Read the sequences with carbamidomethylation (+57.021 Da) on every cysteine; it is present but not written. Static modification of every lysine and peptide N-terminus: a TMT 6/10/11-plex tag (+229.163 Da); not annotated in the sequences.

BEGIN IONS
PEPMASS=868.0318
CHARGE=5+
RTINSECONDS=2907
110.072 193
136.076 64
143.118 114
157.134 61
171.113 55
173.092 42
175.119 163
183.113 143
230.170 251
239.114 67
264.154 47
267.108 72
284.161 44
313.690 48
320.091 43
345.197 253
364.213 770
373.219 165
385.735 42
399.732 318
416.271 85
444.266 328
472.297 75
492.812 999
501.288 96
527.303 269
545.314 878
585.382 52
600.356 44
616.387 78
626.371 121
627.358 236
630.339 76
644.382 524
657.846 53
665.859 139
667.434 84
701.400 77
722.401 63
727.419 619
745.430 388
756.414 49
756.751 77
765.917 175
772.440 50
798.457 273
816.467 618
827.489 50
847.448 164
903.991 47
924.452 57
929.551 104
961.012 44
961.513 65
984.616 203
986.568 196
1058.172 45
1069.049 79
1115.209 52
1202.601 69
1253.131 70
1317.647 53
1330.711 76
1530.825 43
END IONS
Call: DVTVTAIGIGDM(+15.99)FHETHESEN(+0.98)LYSIACDKPQQVR
Confidence: tentative
Other contenders: DVTVTAIGIGDM(+15.99)FHETHESENLYSIACDKPQQVR with an M+1 precursor [speculative]
The 1 Da shift has two readings: isotope or deamidation.
Ions assigned under the best match:
110.07 H immonium
136.08 Y immonium
143.12 internal IG-CO
171.11 internal IG
173.09 internal TA
175.12 y1
230.17 whole tag
239.11 internal TH
267.11 internal HE
320.09 internal GDM(+15.99)
345.20 b1
416.27 a2
444.27 b2
492.81 y6(2+)
527.30 b3-H2O
545.31 b3
616.39 a4
626.37 b4-H2O
627.36 y5
630.34 y8(2+)
644.38 b4
665.86 y9(2+)
722.40 y10(2+)
727.42 b5-H2O
745.43 b5
765.92 y11(2+)
798.46 b6-H2O
816.47 b6
847.45 y12(2+)
903.99 y13(2+)
924.45 y21(3+)
929.55 b7
961.51 y14(2+)
984.62 y6
986.57 b8
1202.60 y18(2+)
1317.65 y20(2+)
1330.71 y9
1530.83 y11

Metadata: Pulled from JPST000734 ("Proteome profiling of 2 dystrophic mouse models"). The analysed material came from Mus musculus. Conditions of this sample: strain: C57BL/6 background; material: tibialis anterior muscle; health: mixed: healthy and Duchenne muscular dystrophy models; time: 80 weeks of age; multiplexed genotypes: wild type, mdx, mdx52 (3 mice each); fraction: IEF fraction 46. The proteins underwent trypsin digestion. Instrument: Q Exactive (fragmentation by HCD).